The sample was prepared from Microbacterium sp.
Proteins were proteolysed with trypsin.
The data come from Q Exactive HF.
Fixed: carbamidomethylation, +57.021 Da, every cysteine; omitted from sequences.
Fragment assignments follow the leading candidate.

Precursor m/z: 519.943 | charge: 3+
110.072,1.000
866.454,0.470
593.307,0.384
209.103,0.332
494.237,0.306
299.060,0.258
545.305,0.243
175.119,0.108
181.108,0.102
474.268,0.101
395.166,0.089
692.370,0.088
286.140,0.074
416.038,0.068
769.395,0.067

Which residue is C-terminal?
Arginine [R].

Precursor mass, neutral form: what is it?
1556.807 Da. Working: subtract the proton mass 1.00728 from the m/z, then multiply by 3.

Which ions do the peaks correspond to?
175.119 is y1+ +R | 474.268 is y4+ +VAE | 545.305 is y5+ +A | 769.395 is y7+ +SH | 866.454 is y8+ +P | 209.103 is b2+ +HA | 395.166 is b4+ +DA | 494.237 is b5+ +V | 593.307 is b6+ +V | 692.370 is b7+ +V | 181.108 is a2+ | 286.140 is DAV internal | 110.072 is imm. H

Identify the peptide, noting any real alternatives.
#1 HADAVVVPSHAVAER (confidence 0.99)

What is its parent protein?
Glycosyl transferase (MLI01_17110, A0A4Y4B5A6, Microbacterium maritypicum), residues 143 to 157 (other genes whose proteins hold it: 3).

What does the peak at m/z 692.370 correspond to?
Assignment for m/z 692.370: b7+, i.e. the first 7 residues (HADAVVV), charge 1+.

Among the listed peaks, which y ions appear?
y1, y4, y5, y7 and y8.

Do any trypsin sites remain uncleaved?
None were missed.